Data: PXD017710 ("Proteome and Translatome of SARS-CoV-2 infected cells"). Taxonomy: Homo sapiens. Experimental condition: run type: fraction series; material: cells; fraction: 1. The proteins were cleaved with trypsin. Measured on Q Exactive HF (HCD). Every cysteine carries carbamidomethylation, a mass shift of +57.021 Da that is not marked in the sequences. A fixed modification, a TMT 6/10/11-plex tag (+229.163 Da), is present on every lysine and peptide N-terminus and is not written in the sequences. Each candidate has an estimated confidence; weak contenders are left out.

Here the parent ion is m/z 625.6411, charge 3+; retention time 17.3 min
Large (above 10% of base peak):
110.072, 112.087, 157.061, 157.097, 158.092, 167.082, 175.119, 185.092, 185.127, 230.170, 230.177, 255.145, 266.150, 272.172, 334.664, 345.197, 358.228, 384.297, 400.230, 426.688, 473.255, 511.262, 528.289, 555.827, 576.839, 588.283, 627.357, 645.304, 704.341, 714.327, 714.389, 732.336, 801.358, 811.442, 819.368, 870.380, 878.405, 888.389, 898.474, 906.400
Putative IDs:
1. QDDGSSSASPSVQGAPR, almost certain, 99%
Elemental formula: C72[13C]4H124N23[15N]O31; Matched intensity: 84%; Bonds covered: 15 of 16; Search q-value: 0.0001; Protein's organism: Homo sapiens; Observed mass: 1873.901 Da; Residues the ladder does not order: G14-A15
Annotation:
mz,ion
112.087,Imm-R-NH3
157.097,SP-CO internal
158.092,y(1)-NH3
167.082,SP-H2O internal
175.119,y(1)
185.092,SP internal
230.170,whole tag
255.145,y(2)-NH3
272.172,y(2)
358.228,b(1)
400.230,y(4)
473.255,b(2)
511.262,y(5)-NH3
528.289,y(5)
588.283,b(3)
627.357,y(6)
645.304,b(4)
704.341,a(5)
714.327,b(5)-H2O
714.389,y(7)
732.336,b(5)
801.358,b(6)-H2O
811.442,y(8)
819.368,b(6)
878.405,a(7)
888.389,b(7)-H2O
898.474,y(9)
906.400,b(7)